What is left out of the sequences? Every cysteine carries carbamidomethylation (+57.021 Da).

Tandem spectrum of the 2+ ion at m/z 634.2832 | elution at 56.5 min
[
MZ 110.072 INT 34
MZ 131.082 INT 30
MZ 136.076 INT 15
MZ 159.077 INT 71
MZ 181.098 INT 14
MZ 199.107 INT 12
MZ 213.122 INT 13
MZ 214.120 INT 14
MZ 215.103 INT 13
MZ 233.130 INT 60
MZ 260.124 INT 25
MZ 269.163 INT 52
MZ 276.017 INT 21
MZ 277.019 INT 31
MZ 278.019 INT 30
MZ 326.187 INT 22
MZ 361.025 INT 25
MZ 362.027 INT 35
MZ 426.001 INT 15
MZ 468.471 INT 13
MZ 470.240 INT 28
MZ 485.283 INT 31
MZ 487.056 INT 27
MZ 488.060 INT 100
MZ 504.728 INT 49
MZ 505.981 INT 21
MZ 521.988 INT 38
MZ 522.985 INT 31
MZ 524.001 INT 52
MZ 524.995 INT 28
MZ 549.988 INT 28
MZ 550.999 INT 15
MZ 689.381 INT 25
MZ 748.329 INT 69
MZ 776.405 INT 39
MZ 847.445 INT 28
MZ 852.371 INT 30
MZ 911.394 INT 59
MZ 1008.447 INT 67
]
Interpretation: SATPYDYGSGHL
Assignment confidence: firm, 99%
Not ruled out: none in contention
Mods: none
Elemental formula: C56H78N14O20
Monoisotopic mass: 1266.5517 Da
Error: +0.1 ppm
Intensity explained: 40%
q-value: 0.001
Protein: Subtilisin-like protease SBT1.6 (SBT1.6, O49607)
Position in protein: 589-600
Protein's organism: Arabidopsis thaliana
Observed mass: 1266.552 Da
Residues the ladder does not order: S1-A2, D6-Y7, G8-S9, H11-L12
Ions assigned:
| m/z | ion |
|---|---|
| 110.072 | immonium H |
| 131.082 | a2 |
| 136.076 | immonium Y |
| 159.077 | b2 |
| 260.124 | b3 |
| 269.163 | y2 |
| 326.187 | y3 |
| 470.240 | y5 |
| 504.728 | y9++ |
| 748.329 | y7 |
| 911.394 | y8 |
| 1008.447 | y9 |

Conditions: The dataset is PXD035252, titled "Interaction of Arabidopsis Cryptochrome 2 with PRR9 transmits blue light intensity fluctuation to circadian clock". Sample organism: Arabidopsis thaliana. Sample conditions: genotype: PRR9:PRR9-GFP transgenic; material: seedlings; treatment: blue light 40 µmol m-2 s-1; time: 5 h blue light from ZT0 (ZT5); medium: MS medium with 3% sucrose; extract: GFP-Trap immunoprecipitation of PRR9-GFP, on-bead trypsin digest. Cleavage enzyme: trypsin. Acquisition details: instrument Orbitrap Fusion Lumos, fragmentation HCD.